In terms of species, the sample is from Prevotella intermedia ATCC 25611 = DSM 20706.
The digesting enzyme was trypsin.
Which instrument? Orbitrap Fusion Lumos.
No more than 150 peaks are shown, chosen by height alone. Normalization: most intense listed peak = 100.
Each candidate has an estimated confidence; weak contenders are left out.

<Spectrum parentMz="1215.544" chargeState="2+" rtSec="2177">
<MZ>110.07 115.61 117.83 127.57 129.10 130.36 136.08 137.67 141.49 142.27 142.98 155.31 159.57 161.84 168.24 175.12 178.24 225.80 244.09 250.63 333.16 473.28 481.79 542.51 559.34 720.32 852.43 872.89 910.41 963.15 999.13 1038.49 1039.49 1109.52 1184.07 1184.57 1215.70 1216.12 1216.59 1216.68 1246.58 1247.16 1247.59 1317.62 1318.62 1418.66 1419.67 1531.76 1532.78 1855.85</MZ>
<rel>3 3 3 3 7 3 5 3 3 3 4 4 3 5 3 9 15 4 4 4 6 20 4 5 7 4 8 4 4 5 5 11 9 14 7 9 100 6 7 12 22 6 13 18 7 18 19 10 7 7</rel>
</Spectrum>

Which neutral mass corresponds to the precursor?
Neutral mass: 2429.073 Da; formula: (m/z − 1.00728) × 2.

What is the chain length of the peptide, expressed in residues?
Number of residues: 21.

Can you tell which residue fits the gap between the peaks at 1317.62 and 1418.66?
Spacing 101.04 -> threonine (T), residue mass 101.05.

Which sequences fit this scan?
AFNENC[Carbamidomethyl]YLTAHAGETYDNIAR 99%

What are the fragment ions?
110.07,imm. H
136.08,imm. Y
175.12,y1
244.09,NE internal
333.16,b3
473.28,y4
852.43,y7
1038.49,y9
1039.49,y9 isotope
1109.52,y10
1246.58,y11
1247.59,y11 isotope
1317.62,y12
1318.62,y12 isotope
1418.66,y13
1419.67,y13 isotope
1531.76,y14

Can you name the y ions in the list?
y1, y4, y7, y9, y10, y11, y12, y13 and y14.

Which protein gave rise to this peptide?
Peptidoglycan hydrolase (PIOMA14_II_0006, A0A0T7AND6), residues 257 to 277 (not unique: other genes encoding it, 13).

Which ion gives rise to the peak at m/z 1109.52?
m/z 1109.52 is y10: the last 10 residues (AGETYDNIAR), charge 1+.

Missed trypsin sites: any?
Missed cleavages: none.